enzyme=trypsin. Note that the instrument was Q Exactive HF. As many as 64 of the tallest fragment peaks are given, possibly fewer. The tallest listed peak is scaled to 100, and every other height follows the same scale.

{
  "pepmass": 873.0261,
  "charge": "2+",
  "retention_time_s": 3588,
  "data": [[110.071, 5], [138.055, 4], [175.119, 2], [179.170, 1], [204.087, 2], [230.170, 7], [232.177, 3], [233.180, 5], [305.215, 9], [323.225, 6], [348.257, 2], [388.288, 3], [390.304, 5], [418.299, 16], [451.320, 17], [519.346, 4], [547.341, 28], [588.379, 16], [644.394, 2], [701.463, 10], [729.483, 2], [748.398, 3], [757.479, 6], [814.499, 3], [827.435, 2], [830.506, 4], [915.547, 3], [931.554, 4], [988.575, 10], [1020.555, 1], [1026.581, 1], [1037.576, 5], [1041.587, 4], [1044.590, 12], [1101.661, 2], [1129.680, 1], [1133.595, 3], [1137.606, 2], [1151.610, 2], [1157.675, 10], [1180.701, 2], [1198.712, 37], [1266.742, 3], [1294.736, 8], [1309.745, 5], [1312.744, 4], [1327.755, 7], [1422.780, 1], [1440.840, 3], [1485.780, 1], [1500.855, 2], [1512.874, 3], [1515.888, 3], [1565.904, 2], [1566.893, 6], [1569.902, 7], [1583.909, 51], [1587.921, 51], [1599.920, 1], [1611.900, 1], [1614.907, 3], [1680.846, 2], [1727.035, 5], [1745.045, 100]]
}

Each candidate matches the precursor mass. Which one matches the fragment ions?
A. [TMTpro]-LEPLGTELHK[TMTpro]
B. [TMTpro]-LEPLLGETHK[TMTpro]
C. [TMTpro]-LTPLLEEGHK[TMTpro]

A.

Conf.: 0.99
Labelled peaks:
110.071	imm H
305.215	intact tag
390.304	a1
418.299	b1
451.320	y1
519.346	a2
547.341	b2
588.379	y2
644.394	b3
701.463	y3
729.483	a4
757.479	b4
814.499	b5
830.506	y4
915.547	b6
931.554	y5
988.575	y6
1026.581	b7-H2O
1044.590	b7
1101.661	y7
1129.680	a8
1157.675	b8
1180.701	y8-H2O
1198.712	y8
1266.742	a9
1294.736	b9
1309.745	y9-H2O
1327.755	y9
1745.045	p